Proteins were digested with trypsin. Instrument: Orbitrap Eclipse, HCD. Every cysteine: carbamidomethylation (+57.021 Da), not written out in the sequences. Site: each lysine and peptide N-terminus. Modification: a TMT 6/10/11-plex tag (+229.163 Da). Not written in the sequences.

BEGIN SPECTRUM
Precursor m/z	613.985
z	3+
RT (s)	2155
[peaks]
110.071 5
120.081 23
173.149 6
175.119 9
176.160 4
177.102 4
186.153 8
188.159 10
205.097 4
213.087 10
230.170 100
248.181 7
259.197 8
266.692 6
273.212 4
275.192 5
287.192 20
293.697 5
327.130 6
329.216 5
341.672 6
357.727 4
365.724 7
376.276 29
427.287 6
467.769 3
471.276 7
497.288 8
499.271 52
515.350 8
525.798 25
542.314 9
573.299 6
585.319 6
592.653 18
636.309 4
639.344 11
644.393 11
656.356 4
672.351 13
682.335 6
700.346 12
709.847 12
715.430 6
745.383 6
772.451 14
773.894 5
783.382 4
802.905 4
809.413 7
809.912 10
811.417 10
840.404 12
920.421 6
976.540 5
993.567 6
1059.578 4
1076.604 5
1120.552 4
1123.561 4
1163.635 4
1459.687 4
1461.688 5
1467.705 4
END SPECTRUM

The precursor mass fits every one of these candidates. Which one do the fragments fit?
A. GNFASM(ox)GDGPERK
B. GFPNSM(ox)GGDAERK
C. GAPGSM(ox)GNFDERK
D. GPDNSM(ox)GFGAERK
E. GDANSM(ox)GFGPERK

D
Matched b and y fragment ions: 3 for A, 3 for B, 3 for C, 7 for D and 3 for E.

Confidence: 99%
Fragment matches:
- 376.276: y1 +K
- 266.692: y2^2 +R
- 993.567: y7
- 497.288: y7^2
- 287.192: b1 +G
- 499.271: b3 +PD
- 700.346: b5 +NS
- 515.350: y2-17
- 644.393: y3-17
- 715.430: y4-17
- 357.727: y4-18^2
- 772.451: y5-17
- 976.540: y7-17
- 1076.604: y8-64
- 1163.635: y9-64
- 682.335: b5-18
- 783.382: b6-64
- 840.404: b7-64
- 259.197: a1
- 471.276: a3
- 672.351: a5
- 592.653: parent-64^3
- 327.130: int PDN
- 120.081: immonium F
- 230.170: whole tag